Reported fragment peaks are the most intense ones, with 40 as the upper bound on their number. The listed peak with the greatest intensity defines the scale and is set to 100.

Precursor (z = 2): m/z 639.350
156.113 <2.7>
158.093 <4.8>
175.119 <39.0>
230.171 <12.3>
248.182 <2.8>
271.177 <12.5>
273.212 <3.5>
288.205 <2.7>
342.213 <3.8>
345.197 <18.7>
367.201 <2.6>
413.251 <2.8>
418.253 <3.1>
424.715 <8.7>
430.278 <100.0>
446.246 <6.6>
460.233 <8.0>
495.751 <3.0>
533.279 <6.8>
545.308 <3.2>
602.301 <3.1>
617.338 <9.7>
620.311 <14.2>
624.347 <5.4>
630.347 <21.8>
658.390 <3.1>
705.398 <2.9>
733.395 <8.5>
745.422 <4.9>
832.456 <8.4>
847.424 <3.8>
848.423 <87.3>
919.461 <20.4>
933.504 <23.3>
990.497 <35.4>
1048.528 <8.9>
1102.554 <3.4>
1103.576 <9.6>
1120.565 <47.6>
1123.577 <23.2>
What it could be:
#1 [TMT6plex]-DTSSLDAAIR | near certain
PTMs: a TMT 6/10/11-plex tag on the N-terminus; Calculated monoisotopic mass: 1276.6826 Da; Matched intensity: 78%; Taxon: Chlamydomonas reinhardtii; Observed mass: 1276.685 Da; Order not fixed by the main ion series: none
Fragment annotation: 158.093 -> y(1)-NH3 | 175.119 -> y(1) | 230.171 -> cleaved tag | 271.177 -> y(2)-NH3 | 288.205 -> y(2) | 342.213 -> y(3)-NH3 | 345.197 -> b(1) | 413.251 -> y(4)-NH3 | 418.253 -> a(2) | 430.278 -> y(4) | 446.246 -> b(2) | 533.279 -> b(3) | 545.308 -> y(5) | 602.301 -> b(4)-H2O | 620.311 -> b(4) | 630.347 -> precursor-H2O²⁺ | 658.390 -> y(6) | 705.398 -> a(5) | 733.395 -> b(5) | 745.422 -> y(7) | 832.456 -> y(8) | 848.423 -> b(6) | 919.461 -> b(7) | 933.504 -> y(9) | 990.497 -> b(8) | 1103.576 -> b(9)

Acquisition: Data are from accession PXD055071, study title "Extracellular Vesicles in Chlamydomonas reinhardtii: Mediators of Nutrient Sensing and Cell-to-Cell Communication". The sample was prepared from Chlamydomonas reinhardtii. Protein cleavage by trypsin. Mass spectrometer: Orbitrap Fusion. Fragmentation method: HCD.